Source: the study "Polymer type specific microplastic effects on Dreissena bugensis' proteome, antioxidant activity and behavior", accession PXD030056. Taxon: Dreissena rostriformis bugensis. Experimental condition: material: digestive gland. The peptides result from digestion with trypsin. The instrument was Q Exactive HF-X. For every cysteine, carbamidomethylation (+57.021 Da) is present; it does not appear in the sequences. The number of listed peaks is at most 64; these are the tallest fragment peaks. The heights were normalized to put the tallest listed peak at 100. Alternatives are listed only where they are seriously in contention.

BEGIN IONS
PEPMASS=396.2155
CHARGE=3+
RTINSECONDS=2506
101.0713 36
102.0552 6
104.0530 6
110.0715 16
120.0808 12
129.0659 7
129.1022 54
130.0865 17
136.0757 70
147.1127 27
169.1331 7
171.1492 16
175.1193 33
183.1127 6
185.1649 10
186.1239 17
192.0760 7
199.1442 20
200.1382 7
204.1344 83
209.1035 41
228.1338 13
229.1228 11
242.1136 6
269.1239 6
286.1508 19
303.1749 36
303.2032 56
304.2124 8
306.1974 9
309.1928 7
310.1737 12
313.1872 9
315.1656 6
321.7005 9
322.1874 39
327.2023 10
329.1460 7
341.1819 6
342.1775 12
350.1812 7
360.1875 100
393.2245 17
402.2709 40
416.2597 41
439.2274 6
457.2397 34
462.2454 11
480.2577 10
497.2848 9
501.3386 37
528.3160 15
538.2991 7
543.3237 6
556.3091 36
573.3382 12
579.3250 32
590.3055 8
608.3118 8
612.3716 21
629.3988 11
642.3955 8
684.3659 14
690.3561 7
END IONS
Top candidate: AHLASQYIQR, near certain
Modifications: none
Elemental formula: C52H83N17O15
Error: -0.7 ppm
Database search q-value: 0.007
Order taken from the database: A1-H2
Ions assigned:
y1 175.1193
y2 303.1749
y3 416.2597
y4 579.3250
b2 209.1035
b3 322.1874
b4 393.2245
b5 480.2577
b6 608.3118
y2-NH3 286.1508
y5-NH3 690.3561
b5-H2O 462.2454
b6-H2O 590.3055
imm Q 101.0713
imm H 110.0715
imm Y 136.0757